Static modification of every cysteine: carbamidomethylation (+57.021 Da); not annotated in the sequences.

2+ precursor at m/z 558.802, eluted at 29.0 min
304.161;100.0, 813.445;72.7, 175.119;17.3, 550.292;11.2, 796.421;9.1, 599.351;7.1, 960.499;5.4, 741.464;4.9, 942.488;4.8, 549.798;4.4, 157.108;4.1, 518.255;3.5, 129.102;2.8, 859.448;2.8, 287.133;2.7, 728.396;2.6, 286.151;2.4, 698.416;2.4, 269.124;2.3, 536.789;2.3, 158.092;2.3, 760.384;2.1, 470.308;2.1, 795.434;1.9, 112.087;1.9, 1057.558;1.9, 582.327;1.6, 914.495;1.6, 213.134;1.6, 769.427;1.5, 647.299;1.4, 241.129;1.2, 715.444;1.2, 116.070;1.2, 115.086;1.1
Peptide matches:
1) RTVIEVDER - 0.99
Modifications: none | Molecular formula: C46H81N15O17 | Calculated mass: 1115.5935 Da | Share of listed intensity explained: 92% | Protein: Protein Z-dependent protease inhibitor (SERPINA10, Q9UK55) | Species: Homo sapiens | Stretches of unproven order: none
Peak annotations:
- y1, 175.119
- y2, 304.161
- y4, 518.255
- y5, 647.299
- y6, 760.384
- y7, 859.448
- y8, 960.499
- b4, 470.308
- b5, 599.351
- b6, 698.416
- b7, 813.445
- b8, 942.488
- y1-H2O, 157.108
- y1-NH3, 158.092
- y2-H2O, 286.151
- y2-NH3, 287.133
- b2-NH3, 241.129
- b5-NH3, 582.327
- b7-H2O, 795.434
- b7-NH3, 796.421
- a8, 914.495
- precursor-H2O^2+, 549.798
- precursor-NH3^2+, 550.292
- immonium R-NH3, 112.087

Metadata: The analysed material came from Homo sapiens. How were the ions fragmented? By HCD.